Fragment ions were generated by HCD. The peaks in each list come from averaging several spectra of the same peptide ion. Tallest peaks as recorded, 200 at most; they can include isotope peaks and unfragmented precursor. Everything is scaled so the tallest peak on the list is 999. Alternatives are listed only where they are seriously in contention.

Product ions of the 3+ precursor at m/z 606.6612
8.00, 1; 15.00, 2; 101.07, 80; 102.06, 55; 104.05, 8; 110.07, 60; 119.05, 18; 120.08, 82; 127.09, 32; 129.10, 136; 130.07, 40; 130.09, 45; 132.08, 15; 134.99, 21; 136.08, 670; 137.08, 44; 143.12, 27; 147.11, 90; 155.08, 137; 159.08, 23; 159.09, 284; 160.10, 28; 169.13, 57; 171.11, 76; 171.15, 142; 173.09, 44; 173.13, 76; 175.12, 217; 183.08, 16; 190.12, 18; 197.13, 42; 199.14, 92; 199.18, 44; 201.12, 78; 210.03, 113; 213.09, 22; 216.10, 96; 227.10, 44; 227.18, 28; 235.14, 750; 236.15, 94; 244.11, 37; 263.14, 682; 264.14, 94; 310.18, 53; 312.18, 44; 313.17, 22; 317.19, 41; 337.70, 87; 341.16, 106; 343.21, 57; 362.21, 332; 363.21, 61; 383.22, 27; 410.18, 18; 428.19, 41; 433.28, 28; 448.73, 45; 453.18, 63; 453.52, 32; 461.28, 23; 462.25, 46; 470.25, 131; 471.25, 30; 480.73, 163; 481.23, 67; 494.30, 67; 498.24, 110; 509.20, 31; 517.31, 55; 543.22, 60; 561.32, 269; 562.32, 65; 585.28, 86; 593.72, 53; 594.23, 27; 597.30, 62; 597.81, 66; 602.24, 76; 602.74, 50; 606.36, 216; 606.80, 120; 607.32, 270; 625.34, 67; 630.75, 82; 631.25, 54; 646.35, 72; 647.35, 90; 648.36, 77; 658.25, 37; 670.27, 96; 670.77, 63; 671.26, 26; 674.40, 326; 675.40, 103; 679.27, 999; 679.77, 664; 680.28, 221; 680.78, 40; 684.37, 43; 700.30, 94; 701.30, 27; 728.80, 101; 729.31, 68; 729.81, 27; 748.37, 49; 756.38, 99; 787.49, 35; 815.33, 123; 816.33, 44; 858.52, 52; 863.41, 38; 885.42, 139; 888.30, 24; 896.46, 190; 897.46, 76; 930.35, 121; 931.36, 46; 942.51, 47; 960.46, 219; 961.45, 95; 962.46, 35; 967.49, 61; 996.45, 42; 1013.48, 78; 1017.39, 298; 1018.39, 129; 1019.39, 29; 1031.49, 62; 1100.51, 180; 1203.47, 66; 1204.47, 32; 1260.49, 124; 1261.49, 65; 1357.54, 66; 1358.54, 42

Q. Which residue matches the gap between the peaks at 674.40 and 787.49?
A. Subtraction gives 113.09, which matches the residue mass of leucine or isoleucine (L/I) (113.08).

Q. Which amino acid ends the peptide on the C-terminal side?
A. Arginine, symbol R.

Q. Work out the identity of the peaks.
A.
674.40	b7
561.32	b6
960.46	y8
175.12	y1
896.46	y8-64
480.73	y8^2
675.40	b7 iso1
961.45	y8 iso1
337.70	b7^2
101.07	Imm-Q
1013.48	y9-18
897.46	y8-64 iso1
481.23	y8^2 iso1
562.32	b6 iso1
1031.49	y9
967.49	y9-64
110.07	Imm-H
858.52	b9
748.37	y6
462.25	b5
448.73	y8-64^2
684.37	y6-64
863.41	y7
962.46	y8 iso2
787.49	b8
104.05	Imm-M

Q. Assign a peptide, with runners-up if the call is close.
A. HAGPVVLIAPDM[+15.9949]QNALR - near certain, 99%

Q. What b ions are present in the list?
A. b5, b6, b7, b8 and b9.

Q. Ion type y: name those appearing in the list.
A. y1, y6, y7, y8 and y9.

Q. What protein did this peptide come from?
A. Transcription-repair-coupling factor (mfd, P30958), residues 38 to 54.